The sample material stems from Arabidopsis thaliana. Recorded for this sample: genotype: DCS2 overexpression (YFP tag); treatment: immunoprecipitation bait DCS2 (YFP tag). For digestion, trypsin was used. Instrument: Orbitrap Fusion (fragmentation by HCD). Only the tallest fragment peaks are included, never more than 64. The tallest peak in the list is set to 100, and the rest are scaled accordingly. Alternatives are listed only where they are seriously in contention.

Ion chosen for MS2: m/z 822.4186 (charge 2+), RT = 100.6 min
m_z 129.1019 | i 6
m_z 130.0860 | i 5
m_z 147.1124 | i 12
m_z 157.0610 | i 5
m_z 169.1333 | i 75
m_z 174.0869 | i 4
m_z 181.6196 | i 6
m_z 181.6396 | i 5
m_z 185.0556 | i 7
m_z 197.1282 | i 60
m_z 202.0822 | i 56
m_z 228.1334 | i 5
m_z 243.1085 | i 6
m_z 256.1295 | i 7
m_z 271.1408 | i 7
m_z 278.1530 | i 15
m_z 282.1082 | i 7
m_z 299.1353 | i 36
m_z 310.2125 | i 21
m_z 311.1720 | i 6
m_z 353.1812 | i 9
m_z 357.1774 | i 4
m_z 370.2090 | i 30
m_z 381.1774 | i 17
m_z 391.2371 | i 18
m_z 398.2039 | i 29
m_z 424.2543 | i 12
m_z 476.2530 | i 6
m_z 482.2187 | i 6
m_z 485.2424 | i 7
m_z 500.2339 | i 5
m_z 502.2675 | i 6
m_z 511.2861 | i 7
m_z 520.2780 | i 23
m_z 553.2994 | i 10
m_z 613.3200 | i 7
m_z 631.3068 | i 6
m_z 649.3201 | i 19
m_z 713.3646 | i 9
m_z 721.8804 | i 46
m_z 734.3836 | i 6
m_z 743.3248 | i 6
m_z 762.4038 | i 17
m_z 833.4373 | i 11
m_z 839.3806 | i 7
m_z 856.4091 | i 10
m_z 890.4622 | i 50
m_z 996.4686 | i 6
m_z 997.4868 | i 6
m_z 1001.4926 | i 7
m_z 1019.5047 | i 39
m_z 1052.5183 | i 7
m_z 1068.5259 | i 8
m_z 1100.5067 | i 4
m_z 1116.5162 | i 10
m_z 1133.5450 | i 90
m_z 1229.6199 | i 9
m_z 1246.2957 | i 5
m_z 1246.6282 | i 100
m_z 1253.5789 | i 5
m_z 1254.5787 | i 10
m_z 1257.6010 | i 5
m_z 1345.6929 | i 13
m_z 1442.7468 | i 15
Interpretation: SNPVLNEGALEELMK
Conf.: 0.99
Modifications: none; Formula: C70H118N18O25S; Error: -0.6 ppm; Cleavages seen: 13 of 14; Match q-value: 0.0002; Precursor neutral mass: 1642.823 Da; Order taken from the database: S1-N2
Fragment matches: y1+ at 147.1124, y2+ at 278.1530, y3+ at 391.2371, y4+ at 520.2780, y5+ at 649.3201, y6+ at 762.4038, y7+ at 833.4373, y8+ at 890.4622, y9+ at 1019.5047, y10+ at 1133.5450, y11+ at 1246.6282, y12+ at 1345.6929, y13+ at 1442.7468, y13++ at 721.8804, b2+ at 202.0822, b3+ at 299.1353, b4+ at 398.2039, b5+ at 511.2861, y1-H2O+ at 129.1019, y1-NH3+ at 130.0860, y4-H2O+ at 502.2675, y5-H2O+ at 631.3068, y9-H2O+ at 1001.4926, y10-NH3+ at 1116.5162, y13-NH3++ at 713.3646, b2-NH3+ at 185.0556, b3-NH3+ at 282.1082, b4-NH3+ at 381.1774, a2+ at 174.0869, a3+ at 271.1408, a4+ at 370.2090, internal PV-CO at 169.1333, internal PV at 197.1282, internal LN at 228.1334, internal PVL at 310.2125, internal NPV at 311.1720, internal LNE at 357.1774, internal NPVL at 424.2543, internal PVLNE at 553.2994